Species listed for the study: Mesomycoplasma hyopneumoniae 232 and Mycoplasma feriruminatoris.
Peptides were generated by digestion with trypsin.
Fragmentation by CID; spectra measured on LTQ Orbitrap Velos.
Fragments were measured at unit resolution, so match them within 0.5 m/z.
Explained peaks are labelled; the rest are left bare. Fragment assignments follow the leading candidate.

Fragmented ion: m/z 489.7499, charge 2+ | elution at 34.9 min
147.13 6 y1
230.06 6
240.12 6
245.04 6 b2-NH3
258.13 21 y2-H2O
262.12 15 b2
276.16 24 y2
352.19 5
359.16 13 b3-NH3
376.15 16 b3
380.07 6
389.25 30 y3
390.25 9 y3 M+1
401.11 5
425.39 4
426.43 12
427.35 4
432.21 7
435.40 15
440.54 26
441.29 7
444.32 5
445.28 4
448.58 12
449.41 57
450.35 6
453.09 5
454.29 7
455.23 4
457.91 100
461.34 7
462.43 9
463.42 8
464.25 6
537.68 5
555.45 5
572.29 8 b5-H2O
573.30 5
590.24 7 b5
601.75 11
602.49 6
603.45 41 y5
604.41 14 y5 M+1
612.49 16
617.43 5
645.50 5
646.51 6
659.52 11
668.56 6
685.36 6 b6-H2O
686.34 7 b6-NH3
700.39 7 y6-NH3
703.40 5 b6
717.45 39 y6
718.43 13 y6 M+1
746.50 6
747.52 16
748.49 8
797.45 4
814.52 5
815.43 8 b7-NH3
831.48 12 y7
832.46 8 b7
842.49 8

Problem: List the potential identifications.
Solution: M(ox)NNLTLEK
Posterior probability: 0.99
Lower-ranked matches: nothing close

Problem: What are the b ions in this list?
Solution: b2, b3, b5, b6 and b7.

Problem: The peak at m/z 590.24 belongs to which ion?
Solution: At m/z 590.24: b5, corresponding to the first 5 residues (MNNLT), charge 1+.

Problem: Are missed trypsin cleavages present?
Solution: The peptide contains none.